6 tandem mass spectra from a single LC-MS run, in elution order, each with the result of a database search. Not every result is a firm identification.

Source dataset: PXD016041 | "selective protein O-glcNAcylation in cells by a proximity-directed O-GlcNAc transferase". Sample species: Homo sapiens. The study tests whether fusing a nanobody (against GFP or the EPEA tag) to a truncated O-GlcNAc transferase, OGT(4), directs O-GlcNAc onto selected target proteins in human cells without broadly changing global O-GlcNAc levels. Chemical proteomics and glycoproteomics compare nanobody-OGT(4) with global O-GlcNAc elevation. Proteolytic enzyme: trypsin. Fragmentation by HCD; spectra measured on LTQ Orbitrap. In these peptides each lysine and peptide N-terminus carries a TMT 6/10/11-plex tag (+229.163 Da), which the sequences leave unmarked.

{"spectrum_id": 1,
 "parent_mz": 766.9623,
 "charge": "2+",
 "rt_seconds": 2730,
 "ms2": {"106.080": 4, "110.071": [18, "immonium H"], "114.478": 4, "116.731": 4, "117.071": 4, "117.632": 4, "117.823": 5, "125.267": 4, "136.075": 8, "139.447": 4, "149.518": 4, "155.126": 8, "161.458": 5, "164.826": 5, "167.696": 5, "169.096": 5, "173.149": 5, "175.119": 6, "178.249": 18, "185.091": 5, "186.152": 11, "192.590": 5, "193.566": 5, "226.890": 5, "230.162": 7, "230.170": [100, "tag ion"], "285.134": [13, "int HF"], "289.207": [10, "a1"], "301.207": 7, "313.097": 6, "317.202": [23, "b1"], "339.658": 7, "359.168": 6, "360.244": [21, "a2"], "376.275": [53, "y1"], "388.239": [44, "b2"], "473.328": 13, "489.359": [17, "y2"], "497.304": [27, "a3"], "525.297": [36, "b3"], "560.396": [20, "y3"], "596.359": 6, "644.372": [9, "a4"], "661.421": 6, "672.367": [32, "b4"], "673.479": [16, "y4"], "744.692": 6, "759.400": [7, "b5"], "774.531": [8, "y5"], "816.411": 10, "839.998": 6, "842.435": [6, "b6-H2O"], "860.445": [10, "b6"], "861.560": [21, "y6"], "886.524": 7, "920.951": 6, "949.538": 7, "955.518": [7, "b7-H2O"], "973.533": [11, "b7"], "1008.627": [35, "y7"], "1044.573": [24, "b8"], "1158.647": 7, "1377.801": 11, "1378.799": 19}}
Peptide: SAHFSTLAIK, confident, 99%
Error: -1.8 ppm
Share of listed intensity explained: 68%
Taxon: Homo sapiens
Residues whose order the peaks leave open: none

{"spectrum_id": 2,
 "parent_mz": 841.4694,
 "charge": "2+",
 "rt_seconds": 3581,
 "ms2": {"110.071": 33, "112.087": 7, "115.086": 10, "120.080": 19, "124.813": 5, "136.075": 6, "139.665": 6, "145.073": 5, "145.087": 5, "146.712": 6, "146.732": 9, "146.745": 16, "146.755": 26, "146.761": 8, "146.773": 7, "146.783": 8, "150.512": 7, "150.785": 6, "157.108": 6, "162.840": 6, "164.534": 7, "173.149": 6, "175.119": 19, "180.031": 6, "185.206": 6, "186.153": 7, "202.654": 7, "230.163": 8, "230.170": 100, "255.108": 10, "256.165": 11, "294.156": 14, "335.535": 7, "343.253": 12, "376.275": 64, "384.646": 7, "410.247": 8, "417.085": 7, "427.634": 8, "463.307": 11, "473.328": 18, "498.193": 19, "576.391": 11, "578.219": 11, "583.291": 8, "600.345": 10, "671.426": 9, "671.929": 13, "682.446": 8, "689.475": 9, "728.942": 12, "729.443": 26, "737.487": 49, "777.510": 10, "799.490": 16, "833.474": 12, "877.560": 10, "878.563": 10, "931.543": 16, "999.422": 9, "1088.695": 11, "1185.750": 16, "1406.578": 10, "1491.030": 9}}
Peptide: unknown

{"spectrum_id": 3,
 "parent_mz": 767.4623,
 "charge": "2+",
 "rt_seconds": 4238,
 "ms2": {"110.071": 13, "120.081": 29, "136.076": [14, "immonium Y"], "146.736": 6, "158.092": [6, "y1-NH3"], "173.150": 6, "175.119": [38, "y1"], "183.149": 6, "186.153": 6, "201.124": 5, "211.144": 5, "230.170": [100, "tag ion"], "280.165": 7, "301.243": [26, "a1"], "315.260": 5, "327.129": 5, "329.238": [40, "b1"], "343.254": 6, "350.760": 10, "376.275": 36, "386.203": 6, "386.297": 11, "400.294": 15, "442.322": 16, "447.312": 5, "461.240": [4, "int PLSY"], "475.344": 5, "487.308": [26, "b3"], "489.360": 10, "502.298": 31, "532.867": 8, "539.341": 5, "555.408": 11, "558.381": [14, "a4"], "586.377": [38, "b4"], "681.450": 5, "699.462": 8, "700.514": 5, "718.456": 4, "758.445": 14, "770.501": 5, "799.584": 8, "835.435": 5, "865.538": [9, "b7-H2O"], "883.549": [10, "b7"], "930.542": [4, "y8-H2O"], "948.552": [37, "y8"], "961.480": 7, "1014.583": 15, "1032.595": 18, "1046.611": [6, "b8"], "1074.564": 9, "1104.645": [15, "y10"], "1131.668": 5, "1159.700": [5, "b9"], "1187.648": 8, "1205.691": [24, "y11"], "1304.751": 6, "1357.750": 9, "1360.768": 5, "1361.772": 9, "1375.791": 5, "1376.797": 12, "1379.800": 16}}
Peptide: VTGVPLSYLLSR, confident, 99%
Error: -1.9 ppm
Share of listed intensity explained: 48%
Taxon: Homo sapiens
Residues whose order the peaks leave open: P5-S7, L10-S11

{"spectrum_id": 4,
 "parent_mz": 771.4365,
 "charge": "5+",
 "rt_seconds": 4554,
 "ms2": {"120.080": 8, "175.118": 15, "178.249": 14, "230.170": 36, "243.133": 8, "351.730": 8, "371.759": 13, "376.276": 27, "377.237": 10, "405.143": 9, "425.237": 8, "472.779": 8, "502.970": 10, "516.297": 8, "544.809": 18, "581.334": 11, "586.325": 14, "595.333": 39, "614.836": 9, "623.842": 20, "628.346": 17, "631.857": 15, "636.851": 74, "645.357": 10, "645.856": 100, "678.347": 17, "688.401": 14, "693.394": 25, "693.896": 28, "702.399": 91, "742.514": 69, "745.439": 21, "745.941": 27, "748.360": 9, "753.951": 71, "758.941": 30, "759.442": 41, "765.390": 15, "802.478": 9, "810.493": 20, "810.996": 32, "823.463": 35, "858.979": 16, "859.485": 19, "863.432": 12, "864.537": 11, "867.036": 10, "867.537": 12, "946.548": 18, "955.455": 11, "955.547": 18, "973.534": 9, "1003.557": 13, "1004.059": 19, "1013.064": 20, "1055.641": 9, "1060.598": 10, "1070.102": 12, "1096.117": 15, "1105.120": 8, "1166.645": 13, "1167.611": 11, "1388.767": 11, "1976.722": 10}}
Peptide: no peptide assigned

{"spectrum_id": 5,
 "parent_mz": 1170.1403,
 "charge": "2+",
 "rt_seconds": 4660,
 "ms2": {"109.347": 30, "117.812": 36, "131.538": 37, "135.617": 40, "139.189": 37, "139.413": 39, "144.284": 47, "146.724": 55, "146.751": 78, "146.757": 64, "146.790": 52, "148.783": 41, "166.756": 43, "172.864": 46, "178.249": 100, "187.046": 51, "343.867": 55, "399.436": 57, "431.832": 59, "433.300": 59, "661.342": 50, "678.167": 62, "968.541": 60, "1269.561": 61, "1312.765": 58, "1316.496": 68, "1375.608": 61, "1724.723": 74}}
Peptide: unidentified

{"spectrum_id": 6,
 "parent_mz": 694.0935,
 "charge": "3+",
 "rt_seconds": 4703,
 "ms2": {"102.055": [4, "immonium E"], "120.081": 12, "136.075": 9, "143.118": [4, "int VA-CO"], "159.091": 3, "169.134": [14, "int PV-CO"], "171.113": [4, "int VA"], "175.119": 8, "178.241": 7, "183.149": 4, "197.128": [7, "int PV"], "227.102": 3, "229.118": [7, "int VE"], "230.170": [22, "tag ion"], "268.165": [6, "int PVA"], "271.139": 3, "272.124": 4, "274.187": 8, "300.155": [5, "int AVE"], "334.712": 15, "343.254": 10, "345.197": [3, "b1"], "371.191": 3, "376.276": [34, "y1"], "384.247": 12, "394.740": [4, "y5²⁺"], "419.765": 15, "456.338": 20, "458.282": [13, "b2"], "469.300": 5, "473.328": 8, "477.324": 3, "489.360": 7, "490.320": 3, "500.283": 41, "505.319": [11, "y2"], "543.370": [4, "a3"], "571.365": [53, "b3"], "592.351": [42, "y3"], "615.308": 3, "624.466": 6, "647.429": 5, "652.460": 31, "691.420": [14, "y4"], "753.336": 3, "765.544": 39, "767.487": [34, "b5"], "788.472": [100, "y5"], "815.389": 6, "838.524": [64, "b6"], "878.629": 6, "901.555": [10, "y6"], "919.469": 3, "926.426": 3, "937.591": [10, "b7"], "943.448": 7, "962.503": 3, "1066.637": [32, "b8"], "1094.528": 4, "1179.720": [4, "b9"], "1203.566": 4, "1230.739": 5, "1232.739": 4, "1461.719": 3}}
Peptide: DLLPVAVEILPVSEK, confident, 99%
Error: -0.5 ppm
Share of listed intensity explained: 60%
Taxon: Homo sapiens
Residues whose order the peaks leave open: P4-V5